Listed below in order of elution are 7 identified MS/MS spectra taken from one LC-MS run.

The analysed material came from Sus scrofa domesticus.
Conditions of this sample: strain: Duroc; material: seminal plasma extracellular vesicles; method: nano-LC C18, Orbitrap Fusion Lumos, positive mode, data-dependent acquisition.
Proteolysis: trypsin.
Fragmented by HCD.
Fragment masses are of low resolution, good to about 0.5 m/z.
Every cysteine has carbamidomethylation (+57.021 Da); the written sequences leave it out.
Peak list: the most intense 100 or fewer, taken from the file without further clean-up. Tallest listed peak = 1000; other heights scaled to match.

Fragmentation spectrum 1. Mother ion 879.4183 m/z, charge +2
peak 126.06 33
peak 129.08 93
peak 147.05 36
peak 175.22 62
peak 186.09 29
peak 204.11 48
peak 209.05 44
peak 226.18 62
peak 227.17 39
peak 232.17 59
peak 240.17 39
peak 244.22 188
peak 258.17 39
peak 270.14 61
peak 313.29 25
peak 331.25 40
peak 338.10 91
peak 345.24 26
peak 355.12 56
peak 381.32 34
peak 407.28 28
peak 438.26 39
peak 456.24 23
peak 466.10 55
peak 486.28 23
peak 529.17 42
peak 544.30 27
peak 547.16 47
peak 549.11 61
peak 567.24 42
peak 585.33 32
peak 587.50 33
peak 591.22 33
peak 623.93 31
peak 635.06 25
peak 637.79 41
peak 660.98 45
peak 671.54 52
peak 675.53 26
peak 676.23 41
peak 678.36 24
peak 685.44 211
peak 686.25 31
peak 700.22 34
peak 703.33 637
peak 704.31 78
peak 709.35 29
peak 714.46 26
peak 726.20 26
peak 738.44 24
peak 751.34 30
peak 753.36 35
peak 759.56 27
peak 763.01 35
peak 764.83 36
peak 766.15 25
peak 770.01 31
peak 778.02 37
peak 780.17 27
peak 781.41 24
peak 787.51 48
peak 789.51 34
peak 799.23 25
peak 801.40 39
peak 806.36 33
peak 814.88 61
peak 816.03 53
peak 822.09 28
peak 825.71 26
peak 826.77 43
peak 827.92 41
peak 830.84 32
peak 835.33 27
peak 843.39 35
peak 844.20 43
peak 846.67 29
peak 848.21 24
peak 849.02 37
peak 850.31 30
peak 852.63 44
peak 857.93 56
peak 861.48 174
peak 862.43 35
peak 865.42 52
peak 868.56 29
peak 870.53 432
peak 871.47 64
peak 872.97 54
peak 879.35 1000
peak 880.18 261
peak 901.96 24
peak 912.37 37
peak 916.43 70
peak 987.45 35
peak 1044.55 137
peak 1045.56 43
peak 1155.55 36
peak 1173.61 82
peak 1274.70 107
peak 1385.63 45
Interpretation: EPEQTEGAEGKQETPK
Confidence: 99%
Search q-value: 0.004
Protein: Brain abundant membrane attached signal protein 1 (BASP1, A0A8D0PSH7)
Location: 90-105
Marked peaks:
129.08 → y1-H2O
147.05 → y1
209.05 → b2-H2O
226.18 → y2-H2O
244.22 → y2
338.10 → b3-H2O
345.24 → y3
466.10 → b4-H2O
567.24 → b5-H2O
714.46 → b6
753.36 → b7-H2O
787.51 → y7
814.88 → y15++
870.53 → prec-H2O++
916.43 → y8
987.45 → y9
1044.55 → y10
1045.56 → y10 isotope
1155.55 → y11-H2O
1173.61 → y11
1274.70 → y12

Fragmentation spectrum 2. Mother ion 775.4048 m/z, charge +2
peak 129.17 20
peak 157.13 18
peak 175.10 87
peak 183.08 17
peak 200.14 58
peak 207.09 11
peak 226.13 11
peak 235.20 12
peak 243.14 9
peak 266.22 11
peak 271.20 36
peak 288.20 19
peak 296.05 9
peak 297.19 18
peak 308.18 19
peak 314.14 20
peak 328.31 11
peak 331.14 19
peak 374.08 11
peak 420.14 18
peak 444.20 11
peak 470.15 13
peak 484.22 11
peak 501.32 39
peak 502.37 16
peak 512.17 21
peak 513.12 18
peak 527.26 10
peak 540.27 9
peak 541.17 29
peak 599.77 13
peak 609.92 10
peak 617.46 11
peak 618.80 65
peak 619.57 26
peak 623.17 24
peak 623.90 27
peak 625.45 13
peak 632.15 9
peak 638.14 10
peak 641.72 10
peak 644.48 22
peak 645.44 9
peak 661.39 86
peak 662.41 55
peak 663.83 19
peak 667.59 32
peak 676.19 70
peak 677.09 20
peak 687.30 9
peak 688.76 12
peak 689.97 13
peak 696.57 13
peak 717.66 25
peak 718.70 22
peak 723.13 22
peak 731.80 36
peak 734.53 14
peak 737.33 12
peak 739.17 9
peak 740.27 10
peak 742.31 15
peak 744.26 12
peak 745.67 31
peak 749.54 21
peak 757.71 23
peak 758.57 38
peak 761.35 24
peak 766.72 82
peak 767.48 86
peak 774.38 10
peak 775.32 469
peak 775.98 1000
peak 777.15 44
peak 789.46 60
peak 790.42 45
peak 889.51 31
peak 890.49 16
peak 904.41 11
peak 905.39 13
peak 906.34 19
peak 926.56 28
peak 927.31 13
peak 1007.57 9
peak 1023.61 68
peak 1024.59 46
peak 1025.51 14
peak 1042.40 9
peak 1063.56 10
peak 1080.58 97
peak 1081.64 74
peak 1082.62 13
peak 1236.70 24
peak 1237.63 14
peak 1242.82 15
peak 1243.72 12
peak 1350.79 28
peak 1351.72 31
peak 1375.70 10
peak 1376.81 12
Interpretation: AQNK[Formyl]GPHKCGGVLR
Confidence: 90%
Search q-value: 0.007
Marked peaks:
157.13 → y1-H2O
175.10 → y1
183.08 → b2-NH3
200.14 → b2
271.20 → y2-NH3
288.20 → y2
297.19 → b3-NH3
314.14 → b3
444.20 → y4
470.15 → b4
501.32 → y5
502.37 → y5 isotope
527.26 → b5
618.80 → y11++
661.39 → y6
676.19 → y12++
761.35 → b7
766.72 → prec-H2O++
789.46 → y7
889.51 → b8
890.49 → b8 isotope
926.56 → y8
1023.61 → y9
1024.59 → y9 isotope
1063.56 → y10-NH3
1080.58 → y10
1081.64 → y10 isotope
1236.70 → y11
1237.63 → y11 isotope
1350.79 → y12
1375.70 → b13

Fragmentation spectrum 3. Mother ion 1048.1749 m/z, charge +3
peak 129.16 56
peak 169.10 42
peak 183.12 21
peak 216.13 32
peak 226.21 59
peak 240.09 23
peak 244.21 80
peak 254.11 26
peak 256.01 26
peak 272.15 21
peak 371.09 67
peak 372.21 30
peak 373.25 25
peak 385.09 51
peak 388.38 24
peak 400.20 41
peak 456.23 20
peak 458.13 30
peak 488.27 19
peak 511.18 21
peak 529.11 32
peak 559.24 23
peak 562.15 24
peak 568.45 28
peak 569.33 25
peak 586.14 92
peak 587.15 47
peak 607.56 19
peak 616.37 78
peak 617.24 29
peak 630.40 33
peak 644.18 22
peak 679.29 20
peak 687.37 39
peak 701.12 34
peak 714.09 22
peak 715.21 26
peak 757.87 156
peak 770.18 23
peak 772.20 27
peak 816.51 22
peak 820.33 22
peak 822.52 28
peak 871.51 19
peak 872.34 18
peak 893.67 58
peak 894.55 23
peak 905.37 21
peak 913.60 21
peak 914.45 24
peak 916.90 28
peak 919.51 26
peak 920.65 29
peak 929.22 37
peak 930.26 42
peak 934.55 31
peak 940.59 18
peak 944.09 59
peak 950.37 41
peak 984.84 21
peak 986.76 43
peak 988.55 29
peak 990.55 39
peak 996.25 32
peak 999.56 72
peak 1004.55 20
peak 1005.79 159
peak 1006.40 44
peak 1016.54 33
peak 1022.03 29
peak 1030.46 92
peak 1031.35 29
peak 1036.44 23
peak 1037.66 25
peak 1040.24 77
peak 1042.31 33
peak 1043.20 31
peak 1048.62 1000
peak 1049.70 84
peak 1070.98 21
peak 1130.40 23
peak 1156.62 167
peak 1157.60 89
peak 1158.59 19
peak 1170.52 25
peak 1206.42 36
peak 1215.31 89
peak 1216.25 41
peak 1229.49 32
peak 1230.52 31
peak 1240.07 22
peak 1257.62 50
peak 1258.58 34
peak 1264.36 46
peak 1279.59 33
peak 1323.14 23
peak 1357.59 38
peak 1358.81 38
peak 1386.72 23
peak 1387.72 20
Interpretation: GAPASDSKPSSTEAAPSSKETPAATEAPSSTPK
Confidence: 99%
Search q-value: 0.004
Protein: Brain abundant membrane attached signal protein 1 (BASP1, A0A8D0PSH7)
Location: 167-199
Marked peaks:
244.21 → y2
586.14 → b7
587.15 → b7 isotope
616.37 → y6
617.24 → y6 isotope
687.37 → y7
757.87 → y15++
816.51 → y8
893.67 → y18++
929.22 → y19++
988.55 → y10
1005.79 → y31+++
1156.62 → y12
1157.60 → y12 isotope
1215.31 → y25++
1257.62 → y13
1258.58 → y13 isotope
1264.36 → b27++
1357.59 → b15
1386.72 → y14
1387.72 → y14 isotope

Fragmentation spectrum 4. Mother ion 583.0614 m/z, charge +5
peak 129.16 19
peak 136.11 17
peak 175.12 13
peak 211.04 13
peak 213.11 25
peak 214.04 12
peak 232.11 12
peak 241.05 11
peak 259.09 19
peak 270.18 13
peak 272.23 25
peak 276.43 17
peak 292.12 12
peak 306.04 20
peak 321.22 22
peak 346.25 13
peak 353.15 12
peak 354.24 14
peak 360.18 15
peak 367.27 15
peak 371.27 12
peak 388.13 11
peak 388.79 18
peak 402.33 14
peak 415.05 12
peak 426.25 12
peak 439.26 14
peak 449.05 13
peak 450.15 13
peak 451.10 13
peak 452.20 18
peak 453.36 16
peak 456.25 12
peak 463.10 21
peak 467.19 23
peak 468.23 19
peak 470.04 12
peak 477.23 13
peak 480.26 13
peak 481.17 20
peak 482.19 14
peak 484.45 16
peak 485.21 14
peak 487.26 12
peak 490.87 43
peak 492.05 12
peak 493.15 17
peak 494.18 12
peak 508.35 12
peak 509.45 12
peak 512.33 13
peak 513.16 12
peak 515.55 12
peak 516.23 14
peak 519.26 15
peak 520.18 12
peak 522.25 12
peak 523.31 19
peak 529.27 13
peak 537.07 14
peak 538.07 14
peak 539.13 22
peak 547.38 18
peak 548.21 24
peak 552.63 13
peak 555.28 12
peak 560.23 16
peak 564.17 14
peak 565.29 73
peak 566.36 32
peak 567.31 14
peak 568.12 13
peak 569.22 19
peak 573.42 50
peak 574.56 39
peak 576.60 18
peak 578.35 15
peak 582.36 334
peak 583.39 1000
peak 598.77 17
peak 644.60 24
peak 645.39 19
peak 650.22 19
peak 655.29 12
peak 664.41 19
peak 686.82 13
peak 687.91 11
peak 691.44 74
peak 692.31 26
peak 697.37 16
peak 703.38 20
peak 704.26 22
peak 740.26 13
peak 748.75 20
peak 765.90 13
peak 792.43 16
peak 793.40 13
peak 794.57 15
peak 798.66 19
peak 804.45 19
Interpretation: FARGGSDLCSQHVN[Deamidated]GQTDNFGNCRGR
Confidence: 85%
Other contenders: anything else (prob. 15%)
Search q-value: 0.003
Marked peaks:
175.12 → y1
232.11 → y2
388.13 → y3
490.87 → y8++
548.21 → y4
765.90 → b14++
794.57 → b15++
804.45 → b8

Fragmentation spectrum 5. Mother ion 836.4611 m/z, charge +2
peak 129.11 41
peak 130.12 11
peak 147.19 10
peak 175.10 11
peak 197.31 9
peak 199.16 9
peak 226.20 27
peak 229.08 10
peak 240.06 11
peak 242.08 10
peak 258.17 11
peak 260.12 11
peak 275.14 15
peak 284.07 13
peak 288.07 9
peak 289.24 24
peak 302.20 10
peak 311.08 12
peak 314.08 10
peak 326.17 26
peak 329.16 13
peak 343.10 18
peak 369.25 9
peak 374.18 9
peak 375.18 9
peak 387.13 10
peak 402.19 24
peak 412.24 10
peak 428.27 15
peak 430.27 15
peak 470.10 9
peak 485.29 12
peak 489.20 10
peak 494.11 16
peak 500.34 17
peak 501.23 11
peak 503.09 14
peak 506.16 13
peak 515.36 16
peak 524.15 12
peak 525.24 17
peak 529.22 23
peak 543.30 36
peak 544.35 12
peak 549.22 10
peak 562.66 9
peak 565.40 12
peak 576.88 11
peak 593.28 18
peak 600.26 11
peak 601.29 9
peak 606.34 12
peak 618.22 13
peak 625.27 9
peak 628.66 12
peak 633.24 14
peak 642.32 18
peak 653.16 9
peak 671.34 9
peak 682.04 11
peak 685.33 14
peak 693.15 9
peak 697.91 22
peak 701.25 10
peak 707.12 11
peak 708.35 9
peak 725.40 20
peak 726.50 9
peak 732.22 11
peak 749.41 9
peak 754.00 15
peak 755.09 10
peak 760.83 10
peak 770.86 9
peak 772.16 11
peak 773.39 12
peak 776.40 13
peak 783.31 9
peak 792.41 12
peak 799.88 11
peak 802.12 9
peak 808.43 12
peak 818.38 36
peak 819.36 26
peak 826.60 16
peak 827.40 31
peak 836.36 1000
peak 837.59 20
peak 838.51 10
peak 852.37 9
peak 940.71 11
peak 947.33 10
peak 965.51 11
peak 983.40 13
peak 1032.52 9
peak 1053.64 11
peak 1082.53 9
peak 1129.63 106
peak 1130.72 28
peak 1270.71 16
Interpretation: KEATIPGHLNSYTIK
Confidence: 99%
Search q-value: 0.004
Marked peaks:
129.11 → y1-H2O
147.19 → y1
240.06 → b2-H2O
258.17 → b2
260.12 → y2
311.08 → b3-H2O
329.16 → b3
402.19 → a4
412.24 → b4-H2O
430.27 → b4
515.36 → a5
524.15 → y4
525.24 → b5-H2O
543.30 → b5
544.35 → b5 isotope
725.40 → y6
726.50 → y6 isotope
827.40 → prec-H2O++
1032.52 → y9
1129.63 → y10

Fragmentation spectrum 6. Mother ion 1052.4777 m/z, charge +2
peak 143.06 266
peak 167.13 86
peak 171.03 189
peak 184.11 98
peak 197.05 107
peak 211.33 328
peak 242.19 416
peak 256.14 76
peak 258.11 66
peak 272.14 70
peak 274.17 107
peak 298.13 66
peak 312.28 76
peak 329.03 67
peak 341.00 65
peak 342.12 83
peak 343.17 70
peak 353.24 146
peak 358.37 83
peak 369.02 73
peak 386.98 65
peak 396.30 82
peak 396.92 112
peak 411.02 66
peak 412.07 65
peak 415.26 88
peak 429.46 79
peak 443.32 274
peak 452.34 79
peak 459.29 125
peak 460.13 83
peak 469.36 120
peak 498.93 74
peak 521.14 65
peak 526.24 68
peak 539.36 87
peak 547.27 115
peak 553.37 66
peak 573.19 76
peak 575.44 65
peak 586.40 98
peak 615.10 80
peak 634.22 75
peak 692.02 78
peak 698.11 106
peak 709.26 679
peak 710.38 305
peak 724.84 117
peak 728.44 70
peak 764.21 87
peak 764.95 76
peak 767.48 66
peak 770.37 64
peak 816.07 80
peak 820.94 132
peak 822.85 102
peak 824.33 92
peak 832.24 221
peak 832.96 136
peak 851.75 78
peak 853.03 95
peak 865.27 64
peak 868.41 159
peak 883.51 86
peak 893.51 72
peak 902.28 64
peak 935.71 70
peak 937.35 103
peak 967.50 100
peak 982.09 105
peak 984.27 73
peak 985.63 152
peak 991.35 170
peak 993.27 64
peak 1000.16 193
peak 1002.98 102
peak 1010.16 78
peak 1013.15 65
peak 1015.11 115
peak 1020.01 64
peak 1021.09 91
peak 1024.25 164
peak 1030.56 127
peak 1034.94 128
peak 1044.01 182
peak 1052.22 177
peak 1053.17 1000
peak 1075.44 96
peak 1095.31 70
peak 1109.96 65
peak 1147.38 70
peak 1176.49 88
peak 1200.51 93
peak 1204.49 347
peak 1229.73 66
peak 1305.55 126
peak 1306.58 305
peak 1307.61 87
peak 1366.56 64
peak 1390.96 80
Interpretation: GIAAEPLFTGYCN[Deamidated]HEHRM
Confidence: 85%
Other contenders: anything else (prob. 15%)
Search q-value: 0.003
Protein: Beta-hexosaminidase subunit beta (HEXB, Q29548)
Location: 514-531
Marked peaks:
143.06 → a2
171.03 → b2
242.19 → b3
443.32 → y3
539.36 → b6
709.26 → y5
710.38 → y5 isotope
824.33 → y6
832.24 → y13++
984.27 → y7
1147.38 → y8
1204.49 → y9
1305.55 → y10

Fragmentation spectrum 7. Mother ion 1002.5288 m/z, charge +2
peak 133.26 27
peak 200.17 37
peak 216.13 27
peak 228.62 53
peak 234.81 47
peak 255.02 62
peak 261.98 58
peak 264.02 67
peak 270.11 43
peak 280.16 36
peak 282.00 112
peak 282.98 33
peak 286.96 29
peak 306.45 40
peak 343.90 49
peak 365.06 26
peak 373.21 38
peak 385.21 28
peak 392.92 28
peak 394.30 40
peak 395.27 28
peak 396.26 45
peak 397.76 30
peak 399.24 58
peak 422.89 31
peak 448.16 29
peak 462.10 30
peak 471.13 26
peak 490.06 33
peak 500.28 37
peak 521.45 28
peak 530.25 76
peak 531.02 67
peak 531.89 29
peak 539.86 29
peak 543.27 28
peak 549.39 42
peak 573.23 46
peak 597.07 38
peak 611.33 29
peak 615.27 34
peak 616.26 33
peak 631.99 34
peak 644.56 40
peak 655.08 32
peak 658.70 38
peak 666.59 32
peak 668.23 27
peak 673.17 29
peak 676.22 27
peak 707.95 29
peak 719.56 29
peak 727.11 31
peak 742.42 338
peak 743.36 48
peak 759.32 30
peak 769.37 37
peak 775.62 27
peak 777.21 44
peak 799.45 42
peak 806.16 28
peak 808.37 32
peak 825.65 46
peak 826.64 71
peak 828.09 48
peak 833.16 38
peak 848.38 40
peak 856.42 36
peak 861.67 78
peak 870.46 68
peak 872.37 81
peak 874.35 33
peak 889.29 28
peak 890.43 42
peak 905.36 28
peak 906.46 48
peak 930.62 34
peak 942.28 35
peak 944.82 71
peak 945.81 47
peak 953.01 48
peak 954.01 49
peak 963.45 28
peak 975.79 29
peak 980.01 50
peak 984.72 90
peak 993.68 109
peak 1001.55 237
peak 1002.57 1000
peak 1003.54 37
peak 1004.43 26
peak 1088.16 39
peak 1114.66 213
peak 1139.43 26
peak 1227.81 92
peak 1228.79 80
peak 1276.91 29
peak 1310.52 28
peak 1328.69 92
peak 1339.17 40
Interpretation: N[Deamidated]LCTWTILMKPDQKVR
Confidence: 98%
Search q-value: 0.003
Marked peaks:
385.21 → y3-NH3
462.10 → a4
490.06 → b4
530.25 → y4
676.22 → b5
742.42 → y6
743.36 → y6 isotope
759.32 → b6-H2O
777.21 → b6
870.46 → y7
872.37 → b7-H2O
890.43 → b7
993.68 → prec-H2O++
1114.66 → y9
1227.81 → y10
1228.79 → y10 isotope
1328.69 → y11